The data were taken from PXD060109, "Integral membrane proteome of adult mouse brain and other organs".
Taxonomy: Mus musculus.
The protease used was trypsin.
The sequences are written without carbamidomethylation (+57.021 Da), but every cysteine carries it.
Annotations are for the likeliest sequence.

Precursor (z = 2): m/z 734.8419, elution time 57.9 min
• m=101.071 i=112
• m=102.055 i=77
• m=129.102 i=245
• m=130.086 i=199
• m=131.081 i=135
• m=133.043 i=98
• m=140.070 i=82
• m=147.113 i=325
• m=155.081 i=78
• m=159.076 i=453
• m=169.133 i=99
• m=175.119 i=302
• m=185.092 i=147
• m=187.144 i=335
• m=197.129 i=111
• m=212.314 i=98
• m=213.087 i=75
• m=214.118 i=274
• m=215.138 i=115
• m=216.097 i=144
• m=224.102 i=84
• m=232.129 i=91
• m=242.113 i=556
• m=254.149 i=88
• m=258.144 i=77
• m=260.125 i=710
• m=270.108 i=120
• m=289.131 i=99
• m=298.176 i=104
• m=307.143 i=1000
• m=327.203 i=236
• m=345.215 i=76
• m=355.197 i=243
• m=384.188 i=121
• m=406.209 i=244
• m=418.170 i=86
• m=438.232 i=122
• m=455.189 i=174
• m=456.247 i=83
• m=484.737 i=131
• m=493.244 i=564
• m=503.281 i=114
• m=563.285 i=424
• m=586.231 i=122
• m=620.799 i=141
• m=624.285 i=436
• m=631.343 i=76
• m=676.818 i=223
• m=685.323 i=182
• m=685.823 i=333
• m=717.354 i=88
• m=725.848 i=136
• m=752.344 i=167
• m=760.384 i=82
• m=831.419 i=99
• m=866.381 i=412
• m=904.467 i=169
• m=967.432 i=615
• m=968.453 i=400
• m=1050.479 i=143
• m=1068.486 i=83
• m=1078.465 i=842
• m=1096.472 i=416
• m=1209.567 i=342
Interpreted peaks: 147.113 is y1 +K; 307.143 is y2 +C; 406.209 is y3 +V; 493.244 is y4 +S; 624.285 is y5 +M; 752.344 is y6 +Q; 866.381 is y7 +N; 967.432 is y8 +T; 1096.472 is y9 +T[Formyl]; 1209.567 is y10 +L; 159.076 is b2 +TG; 260.125 is b3 +T; 129.102 is y1-H2O; 130.086 is y1-NH3; 289.131 is y2-H2O; 1078.465 is y9-H2O; 242.113 is b3-H2O; 355.197 is b4-H2O; 131.081 is a2; 232.129 is a3; 187.144 is internal-TL-CO; 197.129 is internal-TL-H2O; 215.138 is internal-TL; 216.097 is internal-TN; 101.071 is imm Q; 133.043 is imm C(cam)
Best candidate: TGTLT[Formyl]TNQMSVCK
Probability correct: 85%
Mods: formylation on T5
Chemical formula: C58H101N17O23S2
Monoisotopic mass: 1467.6698 Da
Precursor mass error: -0.4 ppm
Explained intensity: 62%
Source protein: Sarcoplasmic/endoplasmic reticulum calcium ATPase 1 (Atp2a1, Q8R429)
Observed mass: 1467.669 Da
Residues the ladder does not order: T1-G2